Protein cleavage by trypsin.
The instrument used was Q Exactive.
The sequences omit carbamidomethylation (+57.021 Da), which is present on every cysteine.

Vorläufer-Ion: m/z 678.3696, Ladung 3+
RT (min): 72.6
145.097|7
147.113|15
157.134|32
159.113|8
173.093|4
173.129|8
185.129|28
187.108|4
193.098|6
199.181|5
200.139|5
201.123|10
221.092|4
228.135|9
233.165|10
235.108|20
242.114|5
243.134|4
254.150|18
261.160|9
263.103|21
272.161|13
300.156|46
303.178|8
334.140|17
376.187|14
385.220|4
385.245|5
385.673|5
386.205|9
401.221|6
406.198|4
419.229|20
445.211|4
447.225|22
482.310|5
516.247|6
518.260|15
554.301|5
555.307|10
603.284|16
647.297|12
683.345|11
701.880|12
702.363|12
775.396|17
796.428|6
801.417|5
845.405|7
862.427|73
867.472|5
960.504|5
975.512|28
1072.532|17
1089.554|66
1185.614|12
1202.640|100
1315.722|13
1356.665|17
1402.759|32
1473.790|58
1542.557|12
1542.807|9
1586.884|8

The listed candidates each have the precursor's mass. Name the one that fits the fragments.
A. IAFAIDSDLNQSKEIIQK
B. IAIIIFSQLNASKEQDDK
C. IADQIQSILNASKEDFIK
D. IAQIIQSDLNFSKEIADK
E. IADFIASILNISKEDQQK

It's E: IADFIASILNISKEDQQK.

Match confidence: 99%
Explained peaks: 1202.640 is y10 | 862.427 is y7 | 1089.554 is y9 | 1473.790 is y13 | 300.156 is b3 | 1402.759 is y12 | 157.134 is a2 | 975.512 is y8 | 185.129 is b2 | 447.225 is b4 | 263.103 is int DF | 235.108 is int DF-CO | 419.229 is a4 | 334.140 is int ADF | 1072.532 is y9-NH3 | 775.396 is y6 | 518.260 is y4 | 147.113 is y1 | 376.187 is int DFI | 1315.722 is y11 | 272.161 is a3 | 701.880 is y12++ | 647.297 is y5 | 1185.614 is y10-NH3 | 201.123 is int SI | 233.165 is int FI-CO | 386.205 is y3-NH3 | 228.135 is int LN | 261.160 is int FI | 173.129 is int SI-CO | 1586.884 is y14 | 845.405 is y7-NH3 | 385.245 is int IASI | 200.139 is int LN-CO | 960.504 is y17++ | 867.472 is y15++ | 385.220 is y3-H2O